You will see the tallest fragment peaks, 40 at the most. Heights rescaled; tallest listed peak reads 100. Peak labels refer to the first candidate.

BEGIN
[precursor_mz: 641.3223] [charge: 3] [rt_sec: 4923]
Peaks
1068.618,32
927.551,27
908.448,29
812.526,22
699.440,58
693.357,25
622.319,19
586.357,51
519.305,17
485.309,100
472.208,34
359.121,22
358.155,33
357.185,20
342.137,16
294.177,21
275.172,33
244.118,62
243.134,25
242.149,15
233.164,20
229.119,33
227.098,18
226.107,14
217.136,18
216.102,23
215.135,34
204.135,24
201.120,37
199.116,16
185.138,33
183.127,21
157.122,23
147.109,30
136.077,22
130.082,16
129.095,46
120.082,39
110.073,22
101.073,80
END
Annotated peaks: {"294.177": "y2 +FK", "622.319": "y5 +AEQ", "693.357": "y6 +A", "908.448": "y8 +SQ", "243.134": "b2 +IE", "215.135": "a2", "120.082": "F immonium"}
Plausible peptides: {"IEDLSSQLQSQAAEQFK": 0.90}
Modified residues: none | Calculated monoisotopic mass: 1920.9429 Da | Backbone bonds with an ion: 5 of 16 | Residues whose order the peaks leave open: I1-E2, D3-Q9, S10-Q11, A13-Q15, F16-K17

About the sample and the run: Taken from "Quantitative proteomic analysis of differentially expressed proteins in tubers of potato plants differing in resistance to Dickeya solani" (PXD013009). Species sampled: Solanum tuberosum. Recorded for this sample: material: tuber tissue. Protease used: trypsin. MS/MS acquired on Q Exactive.